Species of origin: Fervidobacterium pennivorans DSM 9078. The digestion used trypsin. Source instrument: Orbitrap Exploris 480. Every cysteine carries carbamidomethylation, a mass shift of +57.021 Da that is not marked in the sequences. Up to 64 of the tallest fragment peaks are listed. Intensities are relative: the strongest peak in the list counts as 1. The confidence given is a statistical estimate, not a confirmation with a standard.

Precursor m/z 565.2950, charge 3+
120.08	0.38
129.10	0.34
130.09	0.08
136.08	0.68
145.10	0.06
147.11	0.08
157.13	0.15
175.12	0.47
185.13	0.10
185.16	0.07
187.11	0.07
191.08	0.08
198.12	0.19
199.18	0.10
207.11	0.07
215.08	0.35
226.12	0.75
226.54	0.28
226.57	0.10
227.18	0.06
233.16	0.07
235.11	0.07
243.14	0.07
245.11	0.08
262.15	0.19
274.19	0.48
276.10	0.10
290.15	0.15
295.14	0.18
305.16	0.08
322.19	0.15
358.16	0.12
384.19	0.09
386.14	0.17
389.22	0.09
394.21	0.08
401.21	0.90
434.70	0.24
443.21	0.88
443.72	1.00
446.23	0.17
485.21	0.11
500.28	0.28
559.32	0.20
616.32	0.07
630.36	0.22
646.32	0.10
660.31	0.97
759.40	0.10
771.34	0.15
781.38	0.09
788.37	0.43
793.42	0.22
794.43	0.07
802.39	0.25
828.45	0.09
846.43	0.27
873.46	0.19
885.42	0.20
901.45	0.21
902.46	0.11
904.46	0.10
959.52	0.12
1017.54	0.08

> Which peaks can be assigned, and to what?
[(136.08, "imm. Y"), (175.12, "y1"), (274.19, "y2"), (389.22, "y3"), (446.23, "y4"), (559.32, "y5"), (616.32, "b5"), (630.36, "y6"), (793.42, "y7"), (802.39, "b7"), (873.46, "a8"), (901.45, "b8")]

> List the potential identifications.
MRTNIEGVYAIGDVR 99%